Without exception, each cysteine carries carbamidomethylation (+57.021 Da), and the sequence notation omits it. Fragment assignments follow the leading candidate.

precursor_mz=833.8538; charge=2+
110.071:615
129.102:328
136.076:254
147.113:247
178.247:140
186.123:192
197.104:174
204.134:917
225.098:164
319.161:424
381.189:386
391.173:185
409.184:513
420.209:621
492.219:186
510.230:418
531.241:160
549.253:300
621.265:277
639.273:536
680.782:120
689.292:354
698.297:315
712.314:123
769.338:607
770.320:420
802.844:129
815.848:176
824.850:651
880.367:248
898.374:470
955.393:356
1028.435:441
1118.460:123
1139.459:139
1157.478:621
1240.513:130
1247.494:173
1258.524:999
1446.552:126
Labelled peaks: 147.113 = y1; 204.134 = y2; 319.161 = y3; 420.209 = y4; 549.253 = y5; 1157.478 = y10; 381.189 = b4; 510.230 = b5; 712.314 = b7; 955.393 = b9; 1118.460 = b10; 1247.494 = b11; 129.102 = y1-H2O; 186.123 = y2-H2O; 531.241 = y5-H2O; 1139.459 = y10-H2O; 492.219 = b5-H2O; 1446.552 = b13-NH3; 824.850 = precursor-H2O²⁺; 409.184 = internal-AHEA; 110.071 = imm(H); 136.076 = imm(Y)
Sequence: ATAHEAMQDYETDGK (likely, 70%); ATAHAEMQDYETDGK (long shot, 5%)
Precursor neutral mass: 1665.693 Da

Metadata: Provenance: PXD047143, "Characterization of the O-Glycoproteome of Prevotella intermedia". Organism(s): Prevotella intermedia ATCC 25611 = DSM 20706. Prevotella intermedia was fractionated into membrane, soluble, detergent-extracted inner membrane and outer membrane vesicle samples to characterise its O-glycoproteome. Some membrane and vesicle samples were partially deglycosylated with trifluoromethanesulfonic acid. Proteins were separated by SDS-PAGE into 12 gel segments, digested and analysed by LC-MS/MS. Recorded for this sample: strain: ATCC 25611. The peptides result from digestion with trypsin. The data come from Orbitrap Fusion Lumos.